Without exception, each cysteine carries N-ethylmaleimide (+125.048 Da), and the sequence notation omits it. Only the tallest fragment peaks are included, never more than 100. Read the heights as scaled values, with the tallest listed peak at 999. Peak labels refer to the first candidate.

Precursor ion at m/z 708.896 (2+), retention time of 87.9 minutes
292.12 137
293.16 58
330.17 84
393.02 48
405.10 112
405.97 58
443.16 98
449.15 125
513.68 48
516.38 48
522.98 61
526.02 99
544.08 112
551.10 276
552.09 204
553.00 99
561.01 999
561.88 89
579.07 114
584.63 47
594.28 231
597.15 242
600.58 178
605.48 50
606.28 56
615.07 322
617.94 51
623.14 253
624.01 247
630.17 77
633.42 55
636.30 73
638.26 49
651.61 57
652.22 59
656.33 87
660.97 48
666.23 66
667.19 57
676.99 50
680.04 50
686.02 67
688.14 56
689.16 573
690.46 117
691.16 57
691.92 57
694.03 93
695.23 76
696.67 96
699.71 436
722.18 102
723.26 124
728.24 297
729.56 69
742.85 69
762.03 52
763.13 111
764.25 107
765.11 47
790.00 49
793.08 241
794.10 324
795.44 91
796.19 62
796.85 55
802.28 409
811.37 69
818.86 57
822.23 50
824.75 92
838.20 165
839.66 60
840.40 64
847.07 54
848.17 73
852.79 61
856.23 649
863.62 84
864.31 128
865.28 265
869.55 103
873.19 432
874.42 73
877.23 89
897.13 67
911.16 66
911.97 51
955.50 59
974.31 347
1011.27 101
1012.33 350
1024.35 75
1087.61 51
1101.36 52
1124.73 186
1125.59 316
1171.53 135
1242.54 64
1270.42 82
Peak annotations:
mz,ion
561.01,y5
856.23,b8
689.16,y6
699.71,p-H2O 2+
873.19,y8
802.28,y7
974.31,y9
615.07,b6
728.24,b7
597.15,b6-H2O
600.58,y11 2+
838.20,b8-H2O
1171.53,b11
544.08,b5
526.02,b5-H2O
443.16,b4
561.88,y5 isotope
656.33,y12-H2O 2+
1024.35,b10
1242.54,b12
393.02,y3
Call: SELLTALQPAFAR - high, 99%
PTMs: none
Molecular formula: C64H105N17O19
Matched intensity: 43%
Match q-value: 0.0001
Order not fixed by the main ion series: S1-E2, P9-A10

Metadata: Digestion: trypsin. Which instrument and fragmentation? Orbitrap Fusion Lumos and CID. Fragment tolerance: 0.5 m/z.